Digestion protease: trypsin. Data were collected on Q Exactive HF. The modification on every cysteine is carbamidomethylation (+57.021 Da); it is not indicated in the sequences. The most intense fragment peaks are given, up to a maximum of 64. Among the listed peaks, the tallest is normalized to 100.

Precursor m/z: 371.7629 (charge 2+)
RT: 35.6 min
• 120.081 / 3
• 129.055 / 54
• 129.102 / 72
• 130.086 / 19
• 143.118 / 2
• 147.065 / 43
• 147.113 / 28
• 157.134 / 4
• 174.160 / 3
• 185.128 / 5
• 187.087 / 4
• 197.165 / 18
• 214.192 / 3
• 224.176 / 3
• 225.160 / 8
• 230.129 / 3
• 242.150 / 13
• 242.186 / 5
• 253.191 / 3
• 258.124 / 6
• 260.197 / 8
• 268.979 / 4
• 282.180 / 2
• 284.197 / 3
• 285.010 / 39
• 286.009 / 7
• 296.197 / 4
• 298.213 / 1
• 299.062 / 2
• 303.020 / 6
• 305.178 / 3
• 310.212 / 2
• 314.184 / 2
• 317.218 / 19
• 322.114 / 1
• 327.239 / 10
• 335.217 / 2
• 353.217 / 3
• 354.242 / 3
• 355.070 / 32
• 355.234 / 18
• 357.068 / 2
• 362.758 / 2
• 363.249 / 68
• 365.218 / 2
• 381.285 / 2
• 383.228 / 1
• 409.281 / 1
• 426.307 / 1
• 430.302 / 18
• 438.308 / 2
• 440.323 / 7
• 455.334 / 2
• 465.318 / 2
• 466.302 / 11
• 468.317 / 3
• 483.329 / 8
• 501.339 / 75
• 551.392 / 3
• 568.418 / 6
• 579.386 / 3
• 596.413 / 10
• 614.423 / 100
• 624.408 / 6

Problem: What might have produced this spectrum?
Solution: KLALGLK
Conf.: 99%
Next best: nothing close

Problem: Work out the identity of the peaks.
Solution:
129.102 y1-H2O
130.086 y1-NH3
147.113 y1
157.134 internal-LA-CO
185.128 internal-LA
214.192 a2
224.176 b2-H2O
225.160 b2-NH3
242.150 internal-ALG
242.186 b2
260.197 y2
284.197 internal-LGL
296.197 b3-NH3
298.213 internal-LAL
317.218 y3
355.234 internal-LALG
362.758 parent-H2O²⁺
363.249 parent-NH3²⁺
409.281 b4-NH3
426.307 b4
430.302 y4
455.334 a5
465.318 b5-H2O
466.302 b5-NH3
483.329 b5
501.339 y5
568.418 a6
579.386 b6-NH3
596.413 b6
614.423 y6